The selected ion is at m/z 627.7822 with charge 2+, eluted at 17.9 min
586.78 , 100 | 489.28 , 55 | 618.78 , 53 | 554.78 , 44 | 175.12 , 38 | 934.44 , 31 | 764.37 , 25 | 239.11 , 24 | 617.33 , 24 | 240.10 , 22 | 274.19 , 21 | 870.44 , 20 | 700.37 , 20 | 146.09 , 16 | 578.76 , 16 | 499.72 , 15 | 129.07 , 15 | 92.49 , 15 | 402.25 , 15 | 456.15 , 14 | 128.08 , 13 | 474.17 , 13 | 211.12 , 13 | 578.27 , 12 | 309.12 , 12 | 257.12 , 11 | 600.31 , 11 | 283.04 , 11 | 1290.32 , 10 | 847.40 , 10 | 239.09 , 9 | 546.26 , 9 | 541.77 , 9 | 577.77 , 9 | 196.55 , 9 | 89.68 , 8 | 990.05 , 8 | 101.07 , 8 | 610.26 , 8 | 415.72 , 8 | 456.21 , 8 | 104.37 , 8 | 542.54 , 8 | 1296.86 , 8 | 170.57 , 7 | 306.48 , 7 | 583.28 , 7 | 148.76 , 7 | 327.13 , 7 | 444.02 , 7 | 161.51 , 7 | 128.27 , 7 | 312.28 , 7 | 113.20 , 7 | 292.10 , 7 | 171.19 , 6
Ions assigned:
a1	101.07
y1	175.12
b2-H2O	239.11
b2-NH3	240.10
b2	257.12
y2	274.19
b3-NH3	327.13
y3	402.25
y7++	456.21
b4-NH3	474.17
y4	489.28
y8++	499.72
y5-NH3	600.31
y5	617.33
p-H2O++	618.78
y6-CH4SO	700.37
y6	764.37
y7-CH4SO	847.40
y8-CH4SO	934.44
Candidates, best first: {"QQSM[+15.9949]M[+15.9949]QSQVR": "near certain, 99%"}
Monoisotopic mass: 1253.5493 Da | Error: +0.5 ppm | Explained intensity: 46% | Bonds covered: 8 of 9 | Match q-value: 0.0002 | Protein: LIM and SH3 domain protein 1 (LASP1, A0A671W8L0) | Neutral mass: 1253.550 Da | Residues the ladder does not order: none

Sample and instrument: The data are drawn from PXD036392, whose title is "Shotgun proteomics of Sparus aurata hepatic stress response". organism=Sparus aurata. Digestion protease: trypsin. Data were collected on Q Exactive.